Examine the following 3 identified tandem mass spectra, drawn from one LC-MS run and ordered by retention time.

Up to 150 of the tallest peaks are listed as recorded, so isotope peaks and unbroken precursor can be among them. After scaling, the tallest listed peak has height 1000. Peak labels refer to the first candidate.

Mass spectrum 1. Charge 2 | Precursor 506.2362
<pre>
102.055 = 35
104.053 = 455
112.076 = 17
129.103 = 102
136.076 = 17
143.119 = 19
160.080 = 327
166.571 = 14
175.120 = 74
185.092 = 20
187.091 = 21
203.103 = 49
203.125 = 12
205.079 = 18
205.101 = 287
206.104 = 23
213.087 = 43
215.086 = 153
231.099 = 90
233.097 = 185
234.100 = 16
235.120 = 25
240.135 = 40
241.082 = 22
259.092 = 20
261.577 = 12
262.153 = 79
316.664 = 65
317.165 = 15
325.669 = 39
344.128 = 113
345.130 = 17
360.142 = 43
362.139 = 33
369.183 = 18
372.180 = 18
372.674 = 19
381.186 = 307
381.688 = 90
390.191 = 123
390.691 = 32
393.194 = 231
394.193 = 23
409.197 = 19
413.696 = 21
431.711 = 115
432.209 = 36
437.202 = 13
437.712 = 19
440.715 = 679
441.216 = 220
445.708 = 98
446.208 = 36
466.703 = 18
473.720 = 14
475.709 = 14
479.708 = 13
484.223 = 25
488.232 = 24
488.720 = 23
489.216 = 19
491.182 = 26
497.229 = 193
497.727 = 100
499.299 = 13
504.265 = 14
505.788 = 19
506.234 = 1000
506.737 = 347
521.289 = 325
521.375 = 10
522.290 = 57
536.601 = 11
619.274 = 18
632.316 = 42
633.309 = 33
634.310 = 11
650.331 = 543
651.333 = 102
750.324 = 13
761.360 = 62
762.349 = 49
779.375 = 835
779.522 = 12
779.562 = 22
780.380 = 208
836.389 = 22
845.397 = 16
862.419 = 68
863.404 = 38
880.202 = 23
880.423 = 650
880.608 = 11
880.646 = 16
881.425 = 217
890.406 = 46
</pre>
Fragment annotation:
102.055: imm(E)
104.053: imm(M)
175.120: y1
203.103: int. TE-CO
205.101: a2
206.104: a2 M+1
213.087: int. TE-H2O
215.086: b2-H2O
231.099: int. TE
233.097: b2
234.100: b2 M+1
241.082: int. EE-H2O
259.092: int. EE
262.153: y2
316.664: y5-H2O^2+
317.165: y5-H2O^2+ M+1
325.669: y5^2+
344.128: b3-H2O
345.130: b3-H2O M+1
360.142: int. TEE
362.139: b3
381.186: y6-H2O^2+
381.688: y6-H2O^2+ M+1
390.191: y6^2+
390.691: y6^2+ M+1
393.194: y3
394.193: y3 M+1
431.711: y7-H2O^2+
432.209: y7-H2O^2+ M+1
440.715: y7^2+
441.216: y7^2+ M+1
491.182: b4
497.229: parent-H2O^2+
497.727: parent-H2O^2+ M+1
504.265: y4-NH3
506.234: parent^2+
506.737: parent^2+ M+1
521.289: y4
522.290: y4 M+1
619.274: b5
632.316: y5-H2O
633.309: y5-NH3
634.310: y5-NH3 M+1
650.331: y5
651.333: y5 M+1
750.324: b6
761.360: y6-H2O
762.349: y6-NH3
779.375: y6
780.380: y6 M+1
862.419: y7-H2O
863.404: y7-NH3
880.423: y7
881.425: y7 M+1
Suggested sequence: MTEEKMSR
Certainty: 0.99

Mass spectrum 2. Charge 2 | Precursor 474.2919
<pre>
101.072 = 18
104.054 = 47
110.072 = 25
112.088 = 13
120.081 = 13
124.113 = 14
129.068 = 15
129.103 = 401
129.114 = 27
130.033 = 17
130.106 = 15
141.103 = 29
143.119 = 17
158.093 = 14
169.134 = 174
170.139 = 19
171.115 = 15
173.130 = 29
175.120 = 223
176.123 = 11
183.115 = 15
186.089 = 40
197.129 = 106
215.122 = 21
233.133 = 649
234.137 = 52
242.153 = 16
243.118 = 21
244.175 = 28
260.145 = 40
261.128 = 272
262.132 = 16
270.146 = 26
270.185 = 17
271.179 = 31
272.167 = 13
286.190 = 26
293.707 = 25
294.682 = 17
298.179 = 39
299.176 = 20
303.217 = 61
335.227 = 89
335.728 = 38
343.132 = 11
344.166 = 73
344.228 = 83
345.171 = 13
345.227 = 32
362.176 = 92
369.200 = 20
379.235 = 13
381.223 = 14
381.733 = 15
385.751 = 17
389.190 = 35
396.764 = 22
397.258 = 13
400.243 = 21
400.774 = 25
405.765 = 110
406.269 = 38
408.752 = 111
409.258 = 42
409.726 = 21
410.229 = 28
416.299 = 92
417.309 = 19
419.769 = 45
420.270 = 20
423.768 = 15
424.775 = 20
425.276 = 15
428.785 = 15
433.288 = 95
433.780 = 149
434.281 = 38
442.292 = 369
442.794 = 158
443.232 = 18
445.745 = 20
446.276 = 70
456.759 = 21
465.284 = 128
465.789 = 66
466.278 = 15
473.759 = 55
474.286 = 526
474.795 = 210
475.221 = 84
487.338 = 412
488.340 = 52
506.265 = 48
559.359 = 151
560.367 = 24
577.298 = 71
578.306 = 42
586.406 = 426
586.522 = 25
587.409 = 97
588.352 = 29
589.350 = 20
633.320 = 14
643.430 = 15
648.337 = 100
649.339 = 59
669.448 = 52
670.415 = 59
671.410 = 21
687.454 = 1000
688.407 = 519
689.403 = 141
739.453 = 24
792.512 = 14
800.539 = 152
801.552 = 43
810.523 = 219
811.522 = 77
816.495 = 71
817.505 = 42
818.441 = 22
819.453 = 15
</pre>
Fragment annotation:
104.054: imm(M)
112.088: imm(R-NH3)
129.114: imm(R)
143.119: int. VA-CO
158.093: y1-NH3
171.115: int. VA
175.120: y1
176.123: y1 M+1
197.129: b2-CH4SO
233.133: a2
234.137: a2 M+1
243.118: b2-H2O
244.175: y4^2+
261.128: b2
262.132: b2 M+1
286.190: y2-NH3
293.707: y5^2+
298.179: b3-CH4SO
303.217: y2
335.227: y6-H2O^2+
335.728: y6-H2O^2+ M+1
344.166: b3-H2O
344.228: y6^2+
345.171: b3-H2O M+1
362.176: b3
400.774: y7^2+
416.299: y3
442.292: parent-CH4SO^2+
442.794: parent-CH4SO^2+ M+1
443.232: b4-H2O
465.284: parent-H2O^2+
465.789: parent-H2O^2+ M+1
487.338: y4
488.340: y4 M+1
586.406: y5
587.409: y5 M+1
669.448: y6-H2O
687.454: y6
800.539: y7
Suggested sequence: M(ox)LTVAIKR
Certainty: 0.99

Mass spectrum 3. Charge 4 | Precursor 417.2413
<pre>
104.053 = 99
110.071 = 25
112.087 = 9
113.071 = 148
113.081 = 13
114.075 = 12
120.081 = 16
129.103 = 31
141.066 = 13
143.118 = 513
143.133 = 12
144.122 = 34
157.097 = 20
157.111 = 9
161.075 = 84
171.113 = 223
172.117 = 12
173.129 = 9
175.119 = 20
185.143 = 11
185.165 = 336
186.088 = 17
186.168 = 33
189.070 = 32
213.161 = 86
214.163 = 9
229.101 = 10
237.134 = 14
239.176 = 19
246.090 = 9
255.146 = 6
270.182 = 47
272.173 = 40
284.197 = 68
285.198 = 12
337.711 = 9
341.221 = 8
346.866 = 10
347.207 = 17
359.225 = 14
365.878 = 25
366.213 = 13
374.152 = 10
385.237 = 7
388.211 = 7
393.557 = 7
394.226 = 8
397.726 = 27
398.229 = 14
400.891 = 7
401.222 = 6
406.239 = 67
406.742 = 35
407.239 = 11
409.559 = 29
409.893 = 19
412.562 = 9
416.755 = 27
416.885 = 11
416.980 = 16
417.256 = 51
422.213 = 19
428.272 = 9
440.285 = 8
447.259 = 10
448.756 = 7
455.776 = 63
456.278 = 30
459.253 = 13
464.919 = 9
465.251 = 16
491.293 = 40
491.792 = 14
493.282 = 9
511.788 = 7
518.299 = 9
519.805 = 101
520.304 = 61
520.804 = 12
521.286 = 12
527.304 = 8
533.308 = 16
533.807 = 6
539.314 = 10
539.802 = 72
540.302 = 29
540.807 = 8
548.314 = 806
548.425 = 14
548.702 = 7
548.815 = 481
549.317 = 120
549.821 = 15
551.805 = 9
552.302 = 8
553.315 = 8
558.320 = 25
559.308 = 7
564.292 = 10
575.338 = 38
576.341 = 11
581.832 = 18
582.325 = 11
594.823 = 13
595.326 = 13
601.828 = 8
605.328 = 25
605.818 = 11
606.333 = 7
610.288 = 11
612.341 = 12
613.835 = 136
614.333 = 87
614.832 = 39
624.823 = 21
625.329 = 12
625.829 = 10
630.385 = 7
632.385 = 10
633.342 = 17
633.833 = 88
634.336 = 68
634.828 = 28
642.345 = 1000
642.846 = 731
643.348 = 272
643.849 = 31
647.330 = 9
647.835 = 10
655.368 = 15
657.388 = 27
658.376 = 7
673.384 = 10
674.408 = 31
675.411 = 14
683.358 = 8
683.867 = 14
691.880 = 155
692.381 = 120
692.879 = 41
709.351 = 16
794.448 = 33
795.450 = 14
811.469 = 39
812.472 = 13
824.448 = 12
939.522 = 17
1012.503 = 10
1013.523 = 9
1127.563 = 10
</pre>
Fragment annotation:
104.053: imm(M)
110.071: imm(H)
112.087: imm(R-NH3)
120.081: imm(F)
129.103: int. VG-CO
143.118: a2
144.122: a2 M+1
157.097: int. VG
161.075: int. GM-CO
171.113: b2
172.117: b2 M+1
175.119: y1
185.165: int. VL-CO
186.088: int. GGA
186.168: int. VL-CO M+1
189.070: int. GM
213.161: int. VL
214.163: int. VL M+1
237.134: int. VH
246.090: int. GMG
255.146: y2-NH3
270.182: int. LVG
272.173: y2
284.197: b3
285.198: b3 M+1
337.711: y5^2+
346.866: y9^3+
365.878: y10^3+
366.213: y10^3+ M+1
397.726: y6-NH3^2+
398.229: y6-NH3^2+ M+1
401.222: int. LVGM
406.239: y6^2+
406.742: y6^2+ M+1
407.239: int. AVHV
409.559: y11^3+
409.893: y11^3+ M+1
428.272: y3
440.285: b5
447.259: y7-NH3^2+
455.776: y7^2+
456.278: y7^2+ M+1
491.293: y8^2+
491.792: y8^2+ M+1
519.805: y9^2+
520.304: y9^2+ M+1
520.804: y9^2+ M+2
539.802: y10-NH3^2+
540.302: int. HVFR
548.314: y10^2+
548.815: y10^2+ M+1
549.317: y10^2+ M+2
549.821: y10^2+ M+3
553.315: b6-H2O
558.320: y4-NH3
575.338: y4
576.341: y4 M+1
605.328: y11-NH3^2+
613.835: y11^2+
614.333: y11^2+ M+1
614.832: y11^2+ M+2
633.833: y12-NH3^2+
634.336: y12-NH3^2+ M+1
642.345: y12^2+
642.846: y12^2+ M+1
643.348: y12^2+ M+2
643.849: y12^2+ M+3
657.388: y5-NH3
674.408: y5
675.411: y5 M+1
683.358: y13-NH3^2+
691.880: y13^2+
692.381: y13^2+ M+1
692.879: y13^2+ M+2
794.448: y6-NH3
795.450: y6-NH3 M+1
811.469: y6
812.472: y6 M+1
Suggested sequence: AVLVGMGGAVHVFRPR
Certainty: 0.99

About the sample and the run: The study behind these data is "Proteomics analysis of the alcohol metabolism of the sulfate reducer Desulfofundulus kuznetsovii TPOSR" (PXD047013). Sampled organism(s): Desulfofundulus sp. TPOSR. Enzyme used for proteolysis: trypsin. The peptide ions were fragmented by HCD; the mass spectrometer was Orbitrap Exploris 480.